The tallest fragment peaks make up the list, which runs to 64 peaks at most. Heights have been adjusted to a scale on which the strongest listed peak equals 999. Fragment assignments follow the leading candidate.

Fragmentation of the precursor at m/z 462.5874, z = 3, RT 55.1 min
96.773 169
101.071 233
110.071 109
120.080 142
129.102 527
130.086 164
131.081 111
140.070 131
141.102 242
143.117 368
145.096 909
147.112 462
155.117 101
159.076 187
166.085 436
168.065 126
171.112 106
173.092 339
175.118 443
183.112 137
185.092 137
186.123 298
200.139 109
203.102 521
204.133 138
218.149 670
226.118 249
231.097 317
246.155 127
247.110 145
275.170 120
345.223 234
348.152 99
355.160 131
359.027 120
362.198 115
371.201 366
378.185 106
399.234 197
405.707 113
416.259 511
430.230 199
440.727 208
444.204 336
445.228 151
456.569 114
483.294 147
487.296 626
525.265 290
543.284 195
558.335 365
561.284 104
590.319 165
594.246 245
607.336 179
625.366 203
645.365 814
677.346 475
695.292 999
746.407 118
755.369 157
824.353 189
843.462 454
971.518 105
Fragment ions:
175.118: y1
246.155: y2
345.223: y3
416.259: y4
487.296: y5
558.335: y6
645.365: y7
746.407: y8
843.462: y9
971.518: y10
607.336: y12^2
173.092: b2
543.284: b5
371.201: b7^2
399.234: y4-NH3
405.707: b8-H2O^2
145.096: a2
101.071: imm Q
Proposed sequence: TAGK(cam)QPTSAAAVAR [0.55]; or (cam)-TAGKQPTSAAAVAR [0.15]; or something else [0.30]

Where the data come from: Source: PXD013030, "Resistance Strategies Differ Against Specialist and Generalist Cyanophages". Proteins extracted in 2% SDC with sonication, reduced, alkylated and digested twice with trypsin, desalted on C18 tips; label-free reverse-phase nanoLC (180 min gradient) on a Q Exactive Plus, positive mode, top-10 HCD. Recorded for this sample: organism: Synechococcus; treatment: cyanophage infection. The digestion used trypsin. Ions fragmented via HCD.